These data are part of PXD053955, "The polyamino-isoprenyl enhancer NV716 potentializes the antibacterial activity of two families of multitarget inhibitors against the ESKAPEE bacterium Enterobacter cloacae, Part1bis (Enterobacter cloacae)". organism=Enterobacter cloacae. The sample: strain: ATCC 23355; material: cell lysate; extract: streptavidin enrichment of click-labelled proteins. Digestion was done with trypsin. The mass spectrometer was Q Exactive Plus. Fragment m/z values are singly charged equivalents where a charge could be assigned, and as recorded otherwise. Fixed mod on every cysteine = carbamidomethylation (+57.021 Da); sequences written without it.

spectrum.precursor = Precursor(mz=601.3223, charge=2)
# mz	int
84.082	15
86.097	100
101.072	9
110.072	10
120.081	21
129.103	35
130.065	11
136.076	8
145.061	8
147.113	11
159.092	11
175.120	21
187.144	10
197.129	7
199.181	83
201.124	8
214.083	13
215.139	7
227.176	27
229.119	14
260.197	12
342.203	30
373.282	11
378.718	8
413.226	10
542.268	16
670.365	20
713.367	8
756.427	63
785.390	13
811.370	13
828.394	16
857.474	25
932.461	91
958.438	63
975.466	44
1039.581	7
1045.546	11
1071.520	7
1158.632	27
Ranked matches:
1. GSSLTPAQALEK [probable]
Chemical formula: C51H88N14O19
Monoisotopic mass: 1200.6350 Da
Bond coverage: 4 of 11
From protein: AMP nucleosidase (amn, A0ABD0BYE1)
Position in protein: 5-16
Organism: Enterobacter cloacae
Observed mass: 1200.630 Da
Residues whose order the peaks leave open: G1-S2, S3-L4, P6-E11
What each peak is: {"K-NH3 immonium": 84.08, "L/I immonium": 86.10, "Q immonium": 101.07, "y1-H2O": 129.10, "b2": 145.06, "y1": 147.11, "b3-H2O": 214.08, "y7^2": 378.72, "y7": 756.43, "y8": 857.47, "y10-H2O": 1039.58}